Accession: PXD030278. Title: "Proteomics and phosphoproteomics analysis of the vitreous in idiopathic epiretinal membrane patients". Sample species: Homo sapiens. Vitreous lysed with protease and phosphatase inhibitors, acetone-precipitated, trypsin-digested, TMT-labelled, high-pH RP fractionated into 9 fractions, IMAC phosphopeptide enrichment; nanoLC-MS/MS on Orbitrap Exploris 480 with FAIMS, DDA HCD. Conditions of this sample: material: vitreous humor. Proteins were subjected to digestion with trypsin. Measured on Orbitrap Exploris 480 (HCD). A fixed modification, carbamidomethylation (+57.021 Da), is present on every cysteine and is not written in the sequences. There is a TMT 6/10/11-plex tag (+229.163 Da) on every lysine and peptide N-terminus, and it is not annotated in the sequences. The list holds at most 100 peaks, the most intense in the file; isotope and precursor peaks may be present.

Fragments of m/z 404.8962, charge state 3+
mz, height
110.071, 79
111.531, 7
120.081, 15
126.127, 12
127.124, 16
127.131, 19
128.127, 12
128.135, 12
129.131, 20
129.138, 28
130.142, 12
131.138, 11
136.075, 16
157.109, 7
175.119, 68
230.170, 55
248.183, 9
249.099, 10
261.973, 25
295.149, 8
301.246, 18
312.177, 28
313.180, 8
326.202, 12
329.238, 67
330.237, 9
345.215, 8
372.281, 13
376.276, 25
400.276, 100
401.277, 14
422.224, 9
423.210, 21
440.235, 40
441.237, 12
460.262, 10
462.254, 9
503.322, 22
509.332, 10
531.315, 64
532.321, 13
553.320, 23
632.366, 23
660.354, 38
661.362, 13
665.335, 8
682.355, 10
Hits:
1. VAMEIQHR - 0.99
Modified residues: only the fixed ones | Monoisotopic mass: 1211.6648 Da | Precursor error: +1.6 ppm | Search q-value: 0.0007 | Organism: Homo sapiens | Order not shown by the fragments: none
Fragment ions:
175.119 y1
312.177 y2
440.235 y3
553.320 y4
682.355 y5
329.238 b1
400.276 b2
531.315 b3
660.354 b4
157.109 y1-H2O
295.149 y2-NH3
422.224 y3-H2O
423.210 y3-NH3
665.335 y5-NH3
301.246 a1
372.281 a2
503.322 a3
632.366 a4
110.071 H immonium
230.170 tag ion
126.127 reporter ion
127.124 reporter ion
127.131 reporter ion
128.127 reporter ion
128.135 reporter ion
129.131 reporter ion
129.138 reporter ion
130.142 reporter ion
131.138 reporter ion
313.180 y2 M+1
401.277 b2 M+1
441.237 y3 M+1
532.321 b3 M+1
661.362 b4 M+1